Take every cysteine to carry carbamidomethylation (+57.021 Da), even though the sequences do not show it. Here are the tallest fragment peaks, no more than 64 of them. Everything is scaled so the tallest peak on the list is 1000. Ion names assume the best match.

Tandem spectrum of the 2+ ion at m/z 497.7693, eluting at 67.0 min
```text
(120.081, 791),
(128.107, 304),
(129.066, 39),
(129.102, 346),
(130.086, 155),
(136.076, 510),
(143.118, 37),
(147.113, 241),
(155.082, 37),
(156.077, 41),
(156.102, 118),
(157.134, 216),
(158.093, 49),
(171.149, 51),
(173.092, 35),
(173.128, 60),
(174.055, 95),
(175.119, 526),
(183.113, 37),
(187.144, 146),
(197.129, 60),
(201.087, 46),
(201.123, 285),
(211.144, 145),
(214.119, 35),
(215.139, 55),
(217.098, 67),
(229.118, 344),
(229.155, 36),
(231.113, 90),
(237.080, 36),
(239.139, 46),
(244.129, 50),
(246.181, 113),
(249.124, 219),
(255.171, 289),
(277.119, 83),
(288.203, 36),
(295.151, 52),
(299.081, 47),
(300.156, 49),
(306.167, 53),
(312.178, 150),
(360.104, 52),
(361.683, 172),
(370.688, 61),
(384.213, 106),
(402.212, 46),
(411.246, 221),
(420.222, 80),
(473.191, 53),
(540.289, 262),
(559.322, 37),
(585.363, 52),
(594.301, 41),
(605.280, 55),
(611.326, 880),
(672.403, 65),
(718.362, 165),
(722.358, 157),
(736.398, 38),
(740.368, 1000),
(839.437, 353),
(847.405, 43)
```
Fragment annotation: y1 at 175.119 | y2 at 312.178 | y3 at 411.246 | y4 at 540.289 | y5 at 611.326 | y5^2 at 306.167 | y6 at 740.368 | y6^2 at 370.688 | y7 at 839.437 | y7^2 at 420.222 | b1 at 156.102 | b2 at 255.171 | b3 at 384.213 | y1-17 at 158.093 | y2-17 at 295.151 | y5-17 at 594.301 | y6-18 at 722.358 | y6-18^2 at 361.683 | a1 at 128.107 | internal-EA-28 at 173.092 | internal-EA at 201.087 | internal-VE-28 at 201.123 | internal-VE at 229.118 | internal-VEA at 300.156
Best hit: [Acetyl]-LVEAEVHR (prob. 0.85)
Formula: C43H71N13O14
Calculated mass: 993.5243 Da
Cleavages seen: 7 of 7
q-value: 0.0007
Measured neutral mass: 993.524 Da
Stretches of unproven order: none

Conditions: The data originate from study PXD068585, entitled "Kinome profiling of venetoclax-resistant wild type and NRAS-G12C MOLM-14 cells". The specimen is from Homo sapiens. The study asks how acute myeloid leukemia cells become resistant to venetoclax and gilteritinib, with RAS pathway stimulation as the suspected cause. Kinome profiling by multiplexed kinase inhibitor bead enrichment compared MOLM-14 cells with wild type or G12C-mutant NRAS, either treatment-naive or venetoclax resistant. Conditions of this sample: strain: MOLM-14; material: cells; genotype: NRAS G12C; extract: multiplexed kinase inhibitor bead enrichment. Cleavage enzyme: trypsin. MS2 spectra: HCD, acquired on Q Exactive HF.